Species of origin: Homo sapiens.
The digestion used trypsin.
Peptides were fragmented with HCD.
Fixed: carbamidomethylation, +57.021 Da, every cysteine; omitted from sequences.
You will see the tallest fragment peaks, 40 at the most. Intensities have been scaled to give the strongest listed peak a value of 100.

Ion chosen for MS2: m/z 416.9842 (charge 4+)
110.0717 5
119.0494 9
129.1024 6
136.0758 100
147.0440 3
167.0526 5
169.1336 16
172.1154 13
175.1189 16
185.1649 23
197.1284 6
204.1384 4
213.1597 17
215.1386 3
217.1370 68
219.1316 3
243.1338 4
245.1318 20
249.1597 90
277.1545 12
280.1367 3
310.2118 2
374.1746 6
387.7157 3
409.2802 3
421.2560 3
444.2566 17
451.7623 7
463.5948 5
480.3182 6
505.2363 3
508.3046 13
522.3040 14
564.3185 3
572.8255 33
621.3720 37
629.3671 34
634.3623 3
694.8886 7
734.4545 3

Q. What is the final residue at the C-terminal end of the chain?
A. R, that is, arginine.

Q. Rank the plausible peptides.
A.
  YIMLEIKLRNSER - 99%

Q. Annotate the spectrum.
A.
  136.0758 immonium Y
  175.1189 y1
  215.1386 int(LE-28)
  217.1370 int(IM-28)
  243.1338 int(LE)
  245.1318 int(IM)
  249.1597 a2
  277.1545 b2
  374.1746 int(MLE)
  387.7157 y6^2
  451.7623 y7^2
  463.5948 y11^3
  505.2363 y4
  508.3046 y8^2
  572.8255 y9^2
  629.3671 y10^2
  694.8886 y11^2